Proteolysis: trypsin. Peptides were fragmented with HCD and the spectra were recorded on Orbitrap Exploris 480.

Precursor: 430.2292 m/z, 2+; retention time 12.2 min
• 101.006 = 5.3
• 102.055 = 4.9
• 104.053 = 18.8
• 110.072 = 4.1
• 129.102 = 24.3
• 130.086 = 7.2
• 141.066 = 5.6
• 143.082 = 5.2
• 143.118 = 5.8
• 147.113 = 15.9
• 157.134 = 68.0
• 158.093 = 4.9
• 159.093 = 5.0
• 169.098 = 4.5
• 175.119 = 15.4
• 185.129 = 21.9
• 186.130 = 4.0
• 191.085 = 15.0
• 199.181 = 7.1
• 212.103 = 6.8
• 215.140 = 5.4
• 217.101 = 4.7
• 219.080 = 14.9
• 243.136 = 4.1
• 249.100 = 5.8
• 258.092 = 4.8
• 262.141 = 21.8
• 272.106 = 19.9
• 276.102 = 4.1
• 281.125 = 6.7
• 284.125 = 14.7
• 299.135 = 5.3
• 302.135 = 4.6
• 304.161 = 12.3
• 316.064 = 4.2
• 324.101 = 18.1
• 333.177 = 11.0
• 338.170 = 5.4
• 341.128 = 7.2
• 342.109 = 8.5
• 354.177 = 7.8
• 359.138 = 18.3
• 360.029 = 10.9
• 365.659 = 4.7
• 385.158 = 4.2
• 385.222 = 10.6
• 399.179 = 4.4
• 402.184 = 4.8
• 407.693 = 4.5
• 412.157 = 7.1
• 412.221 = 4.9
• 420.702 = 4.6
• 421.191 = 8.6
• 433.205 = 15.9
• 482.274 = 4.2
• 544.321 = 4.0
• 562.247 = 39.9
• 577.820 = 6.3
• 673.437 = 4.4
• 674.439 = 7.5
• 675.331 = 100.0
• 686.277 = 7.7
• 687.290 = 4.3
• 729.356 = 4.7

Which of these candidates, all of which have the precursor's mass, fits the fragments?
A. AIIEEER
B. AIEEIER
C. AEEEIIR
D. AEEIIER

AIIEEER, candidate A. b and y ions matched to peaks: 7 for A, 5 for B, 1 for C and 2 for D.

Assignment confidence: very strong
Interpreted peaks:
m/z 675.331: y5
m/z 157.134: a2
m/z 562.247: y4
m/z 185.129: b2
m/z 433.205: y3
m/z 175.119: y1
m/z 304.161: y2
m/z 338.170: y5^2
m/z 158.093: y1-NH3
m/z 102.055: E immonium
m/z 186.130: b2 isotope